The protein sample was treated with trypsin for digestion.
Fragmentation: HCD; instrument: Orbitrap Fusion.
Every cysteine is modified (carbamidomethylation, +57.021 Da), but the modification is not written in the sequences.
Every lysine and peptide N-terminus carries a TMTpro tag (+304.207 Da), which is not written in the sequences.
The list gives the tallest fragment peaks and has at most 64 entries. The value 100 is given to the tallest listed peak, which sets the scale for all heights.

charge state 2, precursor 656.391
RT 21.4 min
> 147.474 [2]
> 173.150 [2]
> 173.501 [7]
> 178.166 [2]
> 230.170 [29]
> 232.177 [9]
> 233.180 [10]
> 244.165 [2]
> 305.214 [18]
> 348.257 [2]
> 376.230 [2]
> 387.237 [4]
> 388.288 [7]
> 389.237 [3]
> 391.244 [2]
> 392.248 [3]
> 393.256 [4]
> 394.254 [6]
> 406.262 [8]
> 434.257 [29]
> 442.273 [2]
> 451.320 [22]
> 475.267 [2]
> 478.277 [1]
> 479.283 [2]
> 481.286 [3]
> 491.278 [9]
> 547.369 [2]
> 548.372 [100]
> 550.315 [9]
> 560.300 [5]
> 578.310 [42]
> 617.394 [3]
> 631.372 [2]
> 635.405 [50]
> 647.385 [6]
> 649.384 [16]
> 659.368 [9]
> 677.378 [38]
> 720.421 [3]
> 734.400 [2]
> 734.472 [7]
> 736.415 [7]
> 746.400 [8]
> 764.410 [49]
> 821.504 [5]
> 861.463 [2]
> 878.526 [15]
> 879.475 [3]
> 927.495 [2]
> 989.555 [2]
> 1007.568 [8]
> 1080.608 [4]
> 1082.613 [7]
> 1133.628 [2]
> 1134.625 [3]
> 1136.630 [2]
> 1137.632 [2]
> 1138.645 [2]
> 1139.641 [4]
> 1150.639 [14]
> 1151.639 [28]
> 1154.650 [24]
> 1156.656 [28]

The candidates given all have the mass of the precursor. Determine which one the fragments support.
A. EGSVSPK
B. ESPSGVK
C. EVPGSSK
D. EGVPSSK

Pick A, EGSVSPK. Matched fragment ions of the b and y series: 12 for A, 4 for B, 4 for C and 6 for D.

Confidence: secure, 99%
Fragment matches:
305.21	intact tag
406.26	a1
434.26	b1
451.32	y1
491.28	b2
548.37	y2
550.32	a3
560.30	b3-H2O
578.31	b3
617.39	y3-H2O
635.41	y3
647.39	parent-H2O²⁺
649.38	a4
659.37	b4-H2O
677.38	b4
734.47	y4
736.42	a5
746.40	b5-H2O
764.41	b5
821.50	y5
861.46	b6
878.53	y6